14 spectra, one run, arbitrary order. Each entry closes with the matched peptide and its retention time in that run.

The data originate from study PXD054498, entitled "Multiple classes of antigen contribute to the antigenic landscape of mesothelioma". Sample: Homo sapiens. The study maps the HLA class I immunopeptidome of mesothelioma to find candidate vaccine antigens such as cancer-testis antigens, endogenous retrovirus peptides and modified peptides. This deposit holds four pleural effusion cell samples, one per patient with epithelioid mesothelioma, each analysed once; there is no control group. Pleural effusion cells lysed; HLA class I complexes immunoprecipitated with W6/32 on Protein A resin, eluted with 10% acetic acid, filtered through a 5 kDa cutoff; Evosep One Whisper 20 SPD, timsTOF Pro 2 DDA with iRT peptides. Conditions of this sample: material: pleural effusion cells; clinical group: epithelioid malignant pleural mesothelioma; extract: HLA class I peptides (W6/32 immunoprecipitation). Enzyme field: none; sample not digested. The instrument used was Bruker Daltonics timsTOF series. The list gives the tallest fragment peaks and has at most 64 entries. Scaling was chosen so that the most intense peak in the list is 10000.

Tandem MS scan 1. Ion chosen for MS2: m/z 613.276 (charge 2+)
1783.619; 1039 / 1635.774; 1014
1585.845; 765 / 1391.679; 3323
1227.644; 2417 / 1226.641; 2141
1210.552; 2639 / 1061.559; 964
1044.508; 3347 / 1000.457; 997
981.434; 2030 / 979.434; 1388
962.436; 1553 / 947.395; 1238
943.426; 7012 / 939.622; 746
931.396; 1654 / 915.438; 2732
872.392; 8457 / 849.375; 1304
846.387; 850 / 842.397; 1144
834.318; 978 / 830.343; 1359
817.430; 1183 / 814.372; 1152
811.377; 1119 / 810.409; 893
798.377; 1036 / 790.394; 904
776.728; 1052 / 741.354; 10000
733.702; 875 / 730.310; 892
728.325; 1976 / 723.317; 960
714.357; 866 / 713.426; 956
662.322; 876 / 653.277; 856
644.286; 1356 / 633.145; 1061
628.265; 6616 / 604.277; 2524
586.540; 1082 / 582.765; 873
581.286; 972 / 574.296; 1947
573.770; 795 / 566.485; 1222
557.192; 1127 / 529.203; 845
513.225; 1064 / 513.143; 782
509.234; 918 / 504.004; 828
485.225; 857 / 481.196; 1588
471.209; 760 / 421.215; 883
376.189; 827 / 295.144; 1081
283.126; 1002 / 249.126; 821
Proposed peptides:
1) VEHDFIMATY, confident
What each peak is:
283.13 y2
481.20 b4
628.27 b5
741.35 b6
872.39 b7
943.43 b8
979.43 y8-H2O
915.44 a8
604.28 precursor-H2O²⁺
376.19 int(DFI)
529.20 int(EHDF)
Retention time: 32.5 min

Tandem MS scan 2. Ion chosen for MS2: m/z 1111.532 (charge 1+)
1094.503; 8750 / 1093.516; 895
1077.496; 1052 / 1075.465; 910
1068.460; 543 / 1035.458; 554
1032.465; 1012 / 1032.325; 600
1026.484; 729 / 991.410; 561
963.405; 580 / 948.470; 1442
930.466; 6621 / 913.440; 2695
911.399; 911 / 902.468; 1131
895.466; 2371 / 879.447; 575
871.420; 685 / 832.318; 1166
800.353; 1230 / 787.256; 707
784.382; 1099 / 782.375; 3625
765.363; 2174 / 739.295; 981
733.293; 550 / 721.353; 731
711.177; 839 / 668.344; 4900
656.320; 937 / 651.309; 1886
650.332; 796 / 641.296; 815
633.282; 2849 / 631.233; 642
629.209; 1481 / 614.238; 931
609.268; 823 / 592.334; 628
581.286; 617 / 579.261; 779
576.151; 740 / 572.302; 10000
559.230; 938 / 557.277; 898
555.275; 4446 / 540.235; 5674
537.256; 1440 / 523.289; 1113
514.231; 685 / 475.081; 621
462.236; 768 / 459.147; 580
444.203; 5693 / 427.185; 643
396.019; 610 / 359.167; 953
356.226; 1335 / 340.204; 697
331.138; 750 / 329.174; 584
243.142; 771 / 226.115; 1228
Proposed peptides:
1) SEINKPNFY, confident
What each peak is:
540.24 y4
668.34 y5
782.38 y6
895.47 y7
444.20 b4
572.30 b5
930.47 b8
651.31 y5-NH3
427.19 b4-NH3
555.28 b5-NH3
765.36 b7-H2O
913.44 b8-NH3
902.47 a8
1093.52 precursor-H2O
1094.50 precursor-NH3
243.14 int(NK)
356.23 int(INK)
359.17 int(PNF)
Retention time: 19.2 min

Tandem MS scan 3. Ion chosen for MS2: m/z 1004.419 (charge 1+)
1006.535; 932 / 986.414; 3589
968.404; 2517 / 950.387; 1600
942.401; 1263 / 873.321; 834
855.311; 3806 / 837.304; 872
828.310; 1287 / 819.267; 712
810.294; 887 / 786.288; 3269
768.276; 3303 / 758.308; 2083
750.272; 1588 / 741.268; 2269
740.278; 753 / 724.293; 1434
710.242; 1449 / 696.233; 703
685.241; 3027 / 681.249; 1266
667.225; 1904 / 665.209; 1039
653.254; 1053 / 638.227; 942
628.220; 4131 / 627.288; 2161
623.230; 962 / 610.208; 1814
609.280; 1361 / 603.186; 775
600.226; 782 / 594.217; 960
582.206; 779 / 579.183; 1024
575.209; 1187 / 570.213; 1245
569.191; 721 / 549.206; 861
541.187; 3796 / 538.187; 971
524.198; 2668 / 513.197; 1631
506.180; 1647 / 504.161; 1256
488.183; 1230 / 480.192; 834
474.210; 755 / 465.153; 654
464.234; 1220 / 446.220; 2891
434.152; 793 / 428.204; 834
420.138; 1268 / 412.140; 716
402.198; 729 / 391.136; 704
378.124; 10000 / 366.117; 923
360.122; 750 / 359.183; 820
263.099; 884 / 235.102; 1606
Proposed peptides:
1) DFDYSGTSL, confident
What each peak is:
464.23 y5
627.29 y6
263.10 b2
378.12 b3
541.19 b4
628.22 b5
685.24 b6
786.29 b7
873.32 b8
359.18 y4-H2O
446.22 y5-H2O
609.28 y6-H2O
610.21 b5-H2O
667.23 b6-H2O
768.28 b7-H2O
855.31 b8-H2O
235.10 a2
513.20 a4
600.23 a5
986.41 precursor-H2O
Retention time: 31.2 min

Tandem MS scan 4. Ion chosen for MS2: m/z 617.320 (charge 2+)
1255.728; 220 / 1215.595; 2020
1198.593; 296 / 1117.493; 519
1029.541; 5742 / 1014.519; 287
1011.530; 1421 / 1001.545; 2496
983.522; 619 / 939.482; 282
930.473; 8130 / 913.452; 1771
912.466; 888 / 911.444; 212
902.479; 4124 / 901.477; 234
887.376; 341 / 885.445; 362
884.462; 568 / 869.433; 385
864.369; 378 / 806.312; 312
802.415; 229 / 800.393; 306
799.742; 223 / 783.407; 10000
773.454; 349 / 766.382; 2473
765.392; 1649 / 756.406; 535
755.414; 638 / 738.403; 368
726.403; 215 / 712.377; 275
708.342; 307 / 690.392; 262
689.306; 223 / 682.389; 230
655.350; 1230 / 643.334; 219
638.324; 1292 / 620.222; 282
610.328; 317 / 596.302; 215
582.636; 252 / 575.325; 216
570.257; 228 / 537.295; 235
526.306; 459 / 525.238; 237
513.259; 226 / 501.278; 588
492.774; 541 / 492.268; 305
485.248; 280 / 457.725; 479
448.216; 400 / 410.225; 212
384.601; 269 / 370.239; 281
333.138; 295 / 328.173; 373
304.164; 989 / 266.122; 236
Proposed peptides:
1) QEARGLQFVW, confident
What each peak is:
304.16 y2
485.25 b4
655.35 b6
783.41 b7
930.47 b8
1029.54 b9
525.24 b5-NH3
638.32 b6-NH3
765.39 b7-H2O
766.38 b7-NH3
912.47 b8-H2O
913.45 b8-NH3
1011.53 b9-H2O
755.41 a7
902.48 a8
1001.55 a9
756.41 a7 isotope
Retention time: 43.3 min

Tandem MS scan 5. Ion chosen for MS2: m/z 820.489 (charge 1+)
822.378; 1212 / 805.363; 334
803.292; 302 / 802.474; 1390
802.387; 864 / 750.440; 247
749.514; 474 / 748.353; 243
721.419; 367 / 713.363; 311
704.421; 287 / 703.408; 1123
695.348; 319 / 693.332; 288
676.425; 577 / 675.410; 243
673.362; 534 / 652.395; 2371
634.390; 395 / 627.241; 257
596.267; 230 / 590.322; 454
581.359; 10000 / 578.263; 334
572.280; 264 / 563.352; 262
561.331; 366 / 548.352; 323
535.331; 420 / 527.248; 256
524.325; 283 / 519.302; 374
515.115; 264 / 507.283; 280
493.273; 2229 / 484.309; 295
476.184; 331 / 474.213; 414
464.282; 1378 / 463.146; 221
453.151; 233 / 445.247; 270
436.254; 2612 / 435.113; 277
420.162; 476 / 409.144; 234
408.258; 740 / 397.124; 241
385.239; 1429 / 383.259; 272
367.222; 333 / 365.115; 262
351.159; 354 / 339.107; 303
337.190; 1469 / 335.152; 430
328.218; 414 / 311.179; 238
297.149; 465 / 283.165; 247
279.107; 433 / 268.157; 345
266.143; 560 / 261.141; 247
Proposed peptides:
1) APAPVGPLV, confident
What each peak is:
328.22 y3
385.24 y4
484.31 y5
581.36 y6
652.40 y7
337.19 b4
436.25 b5
493.27 b6
590.32 b7
703.41 b8
408.26 a5
675.41 a8
802.47 precursor-H2O
266.14 int(PAP)
464.28 int(PVGPL)
704.42 b8 isotope
Retention time: 33.1 min

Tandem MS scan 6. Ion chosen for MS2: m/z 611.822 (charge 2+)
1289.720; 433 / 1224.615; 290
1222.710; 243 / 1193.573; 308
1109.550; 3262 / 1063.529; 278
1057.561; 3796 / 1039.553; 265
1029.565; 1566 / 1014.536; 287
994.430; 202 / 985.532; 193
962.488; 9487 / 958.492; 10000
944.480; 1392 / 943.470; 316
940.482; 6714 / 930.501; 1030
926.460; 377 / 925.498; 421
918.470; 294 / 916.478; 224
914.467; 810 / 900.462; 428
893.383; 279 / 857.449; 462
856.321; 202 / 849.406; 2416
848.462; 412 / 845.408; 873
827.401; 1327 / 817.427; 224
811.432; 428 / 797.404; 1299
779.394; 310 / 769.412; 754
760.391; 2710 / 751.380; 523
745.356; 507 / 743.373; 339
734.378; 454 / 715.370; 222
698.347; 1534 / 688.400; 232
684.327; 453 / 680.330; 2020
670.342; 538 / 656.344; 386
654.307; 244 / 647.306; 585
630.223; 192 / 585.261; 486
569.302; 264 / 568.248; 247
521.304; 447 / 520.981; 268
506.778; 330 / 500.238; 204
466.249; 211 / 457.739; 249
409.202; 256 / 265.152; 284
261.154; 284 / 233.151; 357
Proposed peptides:
1) IFIDRDPTVF, confident
What each peak is:
265.15 y2
734.38 y6
849.41 y7
962.49 y8
1109.55 y9
261.15 b2
760.39 b6
857.45 b7
958.49 b8
1057.56 b9
944.48 y8-H2O
743.37 b6-NH3
940.48 b8-H2O
1039.55 b9-H2O
930.50 a8
1029.57 a9
500.24 int(IDRD)
Retention time: 40.3 min

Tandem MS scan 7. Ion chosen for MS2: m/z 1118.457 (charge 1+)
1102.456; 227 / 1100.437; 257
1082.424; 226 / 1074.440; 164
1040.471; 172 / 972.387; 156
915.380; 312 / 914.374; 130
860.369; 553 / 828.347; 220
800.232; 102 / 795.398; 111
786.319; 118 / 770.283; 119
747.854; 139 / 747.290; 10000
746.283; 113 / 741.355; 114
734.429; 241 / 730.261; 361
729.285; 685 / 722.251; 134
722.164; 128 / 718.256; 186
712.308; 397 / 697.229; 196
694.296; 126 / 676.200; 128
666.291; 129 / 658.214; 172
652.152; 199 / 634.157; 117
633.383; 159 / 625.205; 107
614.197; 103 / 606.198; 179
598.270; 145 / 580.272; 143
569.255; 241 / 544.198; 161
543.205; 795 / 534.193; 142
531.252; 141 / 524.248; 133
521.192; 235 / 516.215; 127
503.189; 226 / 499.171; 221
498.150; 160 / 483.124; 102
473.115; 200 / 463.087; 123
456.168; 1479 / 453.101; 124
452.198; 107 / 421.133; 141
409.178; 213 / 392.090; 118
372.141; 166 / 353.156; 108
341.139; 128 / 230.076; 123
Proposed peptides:
1) EEIPENDSW, confident
What each peak is:
521.19 y4
747.29 y6
860.37 y7
598.27 b5
712.31 b6
914.37 b8
503.19 y4-H2O
729.29 y6-H2O
730.26 y6-NH3
972.39 y8-NH3
580.27 b5-H2O
694.30 b6-H2O
1100.44 precursor-H2O
230.08 int(ND)
341.14 int(PEN)
456.17 int(PEND)
543.21 int(PENDS)
Retention time: 24.6 min

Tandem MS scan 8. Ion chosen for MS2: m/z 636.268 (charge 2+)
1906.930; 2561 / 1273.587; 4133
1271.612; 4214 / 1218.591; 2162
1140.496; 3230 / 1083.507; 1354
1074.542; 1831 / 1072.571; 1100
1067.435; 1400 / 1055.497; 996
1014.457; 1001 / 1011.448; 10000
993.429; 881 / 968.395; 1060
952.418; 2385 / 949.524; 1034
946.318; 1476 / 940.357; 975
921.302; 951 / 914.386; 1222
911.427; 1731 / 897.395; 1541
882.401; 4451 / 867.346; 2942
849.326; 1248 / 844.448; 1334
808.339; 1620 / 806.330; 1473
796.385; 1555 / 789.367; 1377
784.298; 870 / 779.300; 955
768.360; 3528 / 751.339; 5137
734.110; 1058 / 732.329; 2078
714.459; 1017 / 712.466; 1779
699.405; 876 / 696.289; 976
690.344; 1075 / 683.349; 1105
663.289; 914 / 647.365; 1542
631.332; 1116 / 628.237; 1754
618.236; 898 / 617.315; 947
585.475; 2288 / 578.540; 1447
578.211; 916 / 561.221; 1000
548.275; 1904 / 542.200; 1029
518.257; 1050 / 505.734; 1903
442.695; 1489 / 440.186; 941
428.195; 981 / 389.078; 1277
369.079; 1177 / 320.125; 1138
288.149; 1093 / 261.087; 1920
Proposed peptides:
1) MEESVRGYDW, confident
What each peak is:
320.13 y2
696.29 y5
882.40 y7
1011.45 y8
1140.50 y9
261.09 b2
732.33 b6
789.37 b7
952.42 b8
1067.44 b9
993.43 y8-H2O
Retention time: 23.7 min

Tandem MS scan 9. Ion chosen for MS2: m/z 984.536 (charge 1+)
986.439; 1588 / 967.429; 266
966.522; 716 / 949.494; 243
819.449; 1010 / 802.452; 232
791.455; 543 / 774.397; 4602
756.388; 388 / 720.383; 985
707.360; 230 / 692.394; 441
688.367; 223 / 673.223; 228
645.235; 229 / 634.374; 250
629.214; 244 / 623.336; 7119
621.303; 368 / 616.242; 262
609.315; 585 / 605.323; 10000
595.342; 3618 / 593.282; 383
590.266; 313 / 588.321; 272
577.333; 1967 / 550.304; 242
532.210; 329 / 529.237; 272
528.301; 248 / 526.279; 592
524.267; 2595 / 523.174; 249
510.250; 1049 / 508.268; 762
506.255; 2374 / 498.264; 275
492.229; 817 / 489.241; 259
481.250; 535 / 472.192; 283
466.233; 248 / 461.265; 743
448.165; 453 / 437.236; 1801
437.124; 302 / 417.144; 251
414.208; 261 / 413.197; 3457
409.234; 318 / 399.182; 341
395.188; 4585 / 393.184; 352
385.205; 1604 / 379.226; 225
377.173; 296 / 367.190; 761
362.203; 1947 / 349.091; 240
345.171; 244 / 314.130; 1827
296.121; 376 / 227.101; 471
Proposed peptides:
1) PLPESVPVF, confident
What each peak is:
362.20 y3
461.27 y4
774.40 y7
437.24 b4
524.27 b5
623.34 b6
720.38 b7
819.45 b8
756.39 y7-H2O
506.26 b5-H2O
605.32 b6-H2O
409.23 a4
595.34 a6
692.39 a7
791.46 a8
966.52 precursor-H2O
227.10 int(PE)
296.12 int(PES-H2O)
314.13 int(PES)
413.20 int(PESV)
510.25 int(PESVP)
609.32 int(PESVPV)
Retention time: 48.2 min

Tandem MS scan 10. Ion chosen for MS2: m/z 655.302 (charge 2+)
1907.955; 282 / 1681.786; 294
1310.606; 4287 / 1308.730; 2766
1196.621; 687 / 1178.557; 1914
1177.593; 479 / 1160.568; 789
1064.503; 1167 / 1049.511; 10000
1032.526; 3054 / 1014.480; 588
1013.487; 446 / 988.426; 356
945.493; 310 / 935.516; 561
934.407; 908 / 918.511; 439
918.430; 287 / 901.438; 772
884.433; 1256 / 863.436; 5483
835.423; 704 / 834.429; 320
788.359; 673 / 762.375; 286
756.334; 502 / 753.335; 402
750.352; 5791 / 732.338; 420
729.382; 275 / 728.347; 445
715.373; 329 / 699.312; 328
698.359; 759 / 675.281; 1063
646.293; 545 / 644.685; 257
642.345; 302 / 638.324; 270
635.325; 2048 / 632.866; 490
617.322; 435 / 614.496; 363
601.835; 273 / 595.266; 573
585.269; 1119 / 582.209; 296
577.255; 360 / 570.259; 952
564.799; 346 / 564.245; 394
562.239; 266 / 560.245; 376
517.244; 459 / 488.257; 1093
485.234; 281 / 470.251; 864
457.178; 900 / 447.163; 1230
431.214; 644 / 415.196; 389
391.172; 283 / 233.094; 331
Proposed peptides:
1) MEWLDFGHKF, confident
What each peak is:
488.26 y4
635.33 y5
750.35 y6
863.44 y7
1049.51 y8
1178.56 y9
447.16 b3
560.25 b4
675.28 b5
470.25 y4-H2O
732.34 y6-H2O
564.25 b9-NH3²⁺
233.09 a2
646.29 precursor-H2O²⁺
415.20 int(WLD)
457.18 int(DFGH)
Retention time: 44.0 min

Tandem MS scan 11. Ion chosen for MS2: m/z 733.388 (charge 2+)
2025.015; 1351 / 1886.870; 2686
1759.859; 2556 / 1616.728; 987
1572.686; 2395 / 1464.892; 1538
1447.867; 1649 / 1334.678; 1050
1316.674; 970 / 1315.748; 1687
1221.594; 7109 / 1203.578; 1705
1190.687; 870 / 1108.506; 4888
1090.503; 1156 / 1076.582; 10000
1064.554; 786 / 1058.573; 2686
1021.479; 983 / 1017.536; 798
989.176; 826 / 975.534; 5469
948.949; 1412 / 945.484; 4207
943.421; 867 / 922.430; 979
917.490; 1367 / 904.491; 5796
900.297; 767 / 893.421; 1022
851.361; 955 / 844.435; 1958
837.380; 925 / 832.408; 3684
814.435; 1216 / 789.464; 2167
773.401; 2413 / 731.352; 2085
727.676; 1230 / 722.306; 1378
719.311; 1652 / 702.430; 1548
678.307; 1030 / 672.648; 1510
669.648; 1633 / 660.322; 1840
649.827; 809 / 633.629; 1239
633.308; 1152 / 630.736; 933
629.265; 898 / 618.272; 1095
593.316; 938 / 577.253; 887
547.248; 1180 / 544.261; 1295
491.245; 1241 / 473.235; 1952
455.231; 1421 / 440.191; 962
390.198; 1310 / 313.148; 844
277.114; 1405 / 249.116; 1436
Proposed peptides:
1) EFITADSSKELLI, confident
What each peak is:
702.43 y6
789.46 y7
904.49 y8
975.53 y9
1076.58 y10
277.11 b2
390.20 b3
491.25 b4
851.36 b8
1108.51 b10
1221.59 b11
1334.68 b12
1058.57 y10-H2O
473.24 b4-H2O
544.26 b5-H2O
1090.50 b10-H2O
1203.58 b11-H2O
1316.67 b12-H2O
249.12 a2
Retention time: 45.0 min

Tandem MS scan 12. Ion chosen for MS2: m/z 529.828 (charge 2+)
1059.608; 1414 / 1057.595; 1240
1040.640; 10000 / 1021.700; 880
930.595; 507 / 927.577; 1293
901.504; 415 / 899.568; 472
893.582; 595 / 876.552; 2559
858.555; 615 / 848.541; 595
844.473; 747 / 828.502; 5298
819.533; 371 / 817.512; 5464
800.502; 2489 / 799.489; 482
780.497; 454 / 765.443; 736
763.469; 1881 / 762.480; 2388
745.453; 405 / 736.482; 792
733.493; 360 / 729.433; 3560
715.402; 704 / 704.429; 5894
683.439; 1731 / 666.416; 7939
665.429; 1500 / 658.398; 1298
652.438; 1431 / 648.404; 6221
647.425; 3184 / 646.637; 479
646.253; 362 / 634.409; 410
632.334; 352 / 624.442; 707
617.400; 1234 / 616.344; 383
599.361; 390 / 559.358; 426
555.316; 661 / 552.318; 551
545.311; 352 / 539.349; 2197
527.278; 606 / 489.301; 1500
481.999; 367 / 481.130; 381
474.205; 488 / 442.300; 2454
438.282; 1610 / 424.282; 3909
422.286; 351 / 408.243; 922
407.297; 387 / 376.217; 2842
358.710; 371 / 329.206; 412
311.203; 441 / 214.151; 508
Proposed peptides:
1) QIISKLPLF, confident
What each peak is:
376.22 y3
489.30 y4
617.40 y5
704.43 y6
817.51 y7
930.60 y8
683.44 b6
780.50 b7
893.58 b8
799.49 y7-H2O
800.50 y7-NH3
665.43 b6-H2O
666.42 b6-NH3
762.48 b7-H2O
763.47 b7-NH3
876.55 b8-NH3
438.28 b8-H2O²⁺
214.15 a2
442.30 int(IISK)
Probably co-isolated: FRQIIAVVL, 2+, precursor 529.83. Ions: b4 545.31, b5 658.40, b6 729.43, b7 828.50, b8 927.58
Retention time: 49.4 min

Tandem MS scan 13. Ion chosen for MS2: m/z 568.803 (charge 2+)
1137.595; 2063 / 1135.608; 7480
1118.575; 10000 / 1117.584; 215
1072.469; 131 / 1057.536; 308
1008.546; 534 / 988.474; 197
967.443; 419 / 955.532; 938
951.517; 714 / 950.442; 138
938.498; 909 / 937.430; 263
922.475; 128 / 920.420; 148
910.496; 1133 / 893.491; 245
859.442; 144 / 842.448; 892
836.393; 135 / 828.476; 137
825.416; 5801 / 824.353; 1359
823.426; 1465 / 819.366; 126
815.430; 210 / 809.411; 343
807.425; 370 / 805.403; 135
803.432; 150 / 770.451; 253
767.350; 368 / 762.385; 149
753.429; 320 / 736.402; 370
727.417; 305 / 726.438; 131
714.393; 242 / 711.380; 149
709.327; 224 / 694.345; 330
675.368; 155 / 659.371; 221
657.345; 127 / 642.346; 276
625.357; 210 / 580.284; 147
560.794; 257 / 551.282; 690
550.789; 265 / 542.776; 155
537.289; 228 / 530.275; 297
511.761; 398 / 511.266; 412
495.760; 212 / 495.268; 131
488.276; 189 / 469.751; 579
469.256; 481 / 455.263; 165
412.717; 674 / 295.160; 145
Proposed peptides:
1) QGKSRLGDLY, confident
What each peak is:
295.16 y2
580.28 y5
736.40 y6
823.43 y7
951.52 y8
1008.55 y9
727.42 b7
842.45 b8
955.53 b9
805.40 y7-H2O
495.76 y9-H2O²⁺
825.42 b8-NH3
412.72 b8-H2O²⁺
938.50 b9-NH3
469.26 b9-H2O²⁺
469.75 b9-NH3²⁺
Retention time: 15.6 min

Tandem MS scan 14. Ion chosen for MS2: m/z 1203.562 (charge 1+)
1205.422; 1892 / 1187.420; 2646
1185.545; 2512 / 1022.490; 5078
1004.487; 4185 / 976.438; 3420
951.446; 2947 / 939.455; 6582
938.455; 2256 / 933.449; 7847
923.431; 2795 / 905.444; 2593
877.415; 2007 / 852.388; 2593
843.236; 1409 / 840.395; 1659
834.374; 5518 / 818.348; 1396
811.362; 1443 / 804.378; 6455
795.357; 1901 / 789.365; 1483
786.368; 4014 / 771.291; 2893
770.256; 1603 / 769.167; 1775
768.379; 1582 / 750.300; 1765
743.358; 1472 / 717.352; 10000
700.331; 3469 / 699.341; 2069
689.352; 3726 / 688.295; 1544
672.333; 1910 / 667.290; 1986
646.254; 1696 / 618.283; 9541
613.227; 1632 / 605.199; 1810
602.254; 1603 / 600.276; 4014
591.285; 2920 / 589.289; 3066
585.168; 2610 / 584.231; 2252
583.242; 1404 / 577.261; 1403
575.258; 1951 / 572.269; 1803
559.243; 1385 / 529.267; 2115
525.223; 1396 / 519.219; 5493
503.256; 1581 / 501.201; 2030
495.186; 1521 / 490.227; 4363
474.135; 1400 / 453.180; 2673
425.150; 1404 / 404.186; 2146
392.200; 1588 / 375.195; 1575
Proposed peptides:
1) VQFQDVSFAY, confident
What each peak is:
976.44 y8
375.20 b3
503.26 b4
618.28 b5
717.35 b6
804.38 b7
951.45 b8
1022.49 b9
811.36 y7-H2O
600.28 b5-H2O
699.34 b6-H2O
700.33 b6-NH3
786.37 b7-H2O
933.45 b8-H2O
1004.49 b9-H2O
689.35 a6
1185.55 precursor-H2O
404.19 int(QFQ)
490.23 int(FQDV)
519.22 int(QFQD)
Retention time: 43.4 min